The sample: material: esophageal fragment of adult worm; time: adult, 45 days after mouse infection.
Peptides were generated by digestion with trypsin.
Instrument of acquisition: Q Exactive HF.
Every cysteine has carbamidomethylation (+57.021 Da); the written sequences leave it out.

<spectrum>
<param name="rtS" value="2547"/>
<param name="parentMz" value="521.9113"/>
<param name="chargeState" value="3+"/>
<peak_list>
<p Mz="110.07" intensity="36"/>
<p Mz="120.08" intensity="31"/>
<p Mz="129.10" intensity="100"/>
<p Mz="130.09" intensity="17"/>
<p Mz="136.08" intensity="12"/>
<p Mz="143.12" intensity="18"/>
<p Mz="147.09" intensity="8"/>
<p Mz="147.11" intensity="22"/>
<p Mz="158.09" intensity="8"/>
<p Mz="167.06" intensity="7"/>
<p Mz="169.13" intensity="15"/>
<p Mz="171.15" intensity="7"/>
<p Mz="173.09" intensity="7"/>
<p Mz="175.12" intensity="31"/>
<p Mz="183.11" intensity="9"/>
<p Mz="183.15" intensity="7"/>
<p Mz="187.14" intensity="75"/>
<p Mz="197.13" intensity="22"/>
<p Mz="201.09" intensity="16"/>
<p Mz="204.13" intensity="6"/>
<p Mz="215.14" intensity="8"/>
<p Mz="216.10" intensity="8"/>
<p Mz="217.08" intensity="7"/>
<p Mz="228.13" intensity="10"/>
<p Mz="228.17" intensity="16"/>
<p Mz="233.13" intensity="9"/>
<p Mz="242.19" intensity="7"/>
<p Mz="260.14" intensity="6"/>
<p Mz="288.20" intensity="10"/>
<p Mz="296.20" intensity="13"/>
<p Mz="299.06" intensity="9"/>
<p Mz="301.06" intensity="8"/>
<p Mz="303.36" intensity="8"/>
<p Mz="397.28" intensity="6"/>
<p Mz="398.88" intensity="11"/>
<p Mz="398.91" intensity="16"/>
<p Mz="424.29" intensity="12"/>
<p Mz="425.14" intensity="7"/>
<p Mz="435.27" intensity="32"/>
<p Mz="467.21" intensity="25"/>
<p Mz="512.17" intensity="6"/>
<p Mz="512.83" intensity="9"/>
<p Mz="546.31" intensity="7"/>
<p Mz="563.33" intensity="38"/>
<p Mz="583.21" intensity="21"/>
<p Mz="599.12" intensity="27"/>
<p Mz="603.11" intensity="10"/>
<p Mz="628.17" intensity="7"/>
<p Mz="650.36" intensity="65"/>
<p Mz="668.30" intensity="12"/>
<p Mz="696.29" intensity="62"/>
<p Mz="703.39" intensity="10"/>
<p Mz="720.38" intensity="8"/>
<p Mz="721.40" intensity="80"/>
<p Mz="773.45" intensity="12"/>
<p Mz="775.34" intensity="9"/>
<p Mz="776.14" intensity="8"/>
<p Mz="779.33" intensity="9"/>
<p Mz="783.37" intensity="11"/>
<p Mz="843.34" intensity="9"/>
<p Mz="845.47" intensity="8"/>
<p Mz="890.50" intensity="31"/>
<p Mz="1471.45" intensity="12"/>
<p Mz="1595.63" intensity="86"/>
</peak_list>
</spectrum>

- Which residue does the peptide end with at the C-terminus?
  Residue: arginine (R).

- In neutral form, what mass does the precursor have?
  Neutral mass: 1562.712 Da; formula: (m/z − 1.00728) × 3.

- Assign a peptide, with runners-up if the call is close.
  ASGHDDLM(+15.99)ASQFLR
Est. probability: 0.99

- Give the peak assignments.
  721.40 is y6 | 650.36 is y5 | 696.29 is b7 | 563.33 is y4 | 110.07 is H immonium | 435.27 is y3 | 175.12 is y1 | 120.08 is F immonium | 583.21 is b6 | 668.30 is a7 | 703.39 is y6-H2O | 288.20 is y2 | 843.34 is b8 | 779.33 is b8-CH4SO | 158.09 is y1-NH3 | 216.10 is b3 | 425.14 is internal GHDD | 546.31 is y4-NH3

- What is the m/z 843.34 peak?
  Identity of m/z 843.34: b8 - the first 8 residues (ASGHDDLM), charge 1+.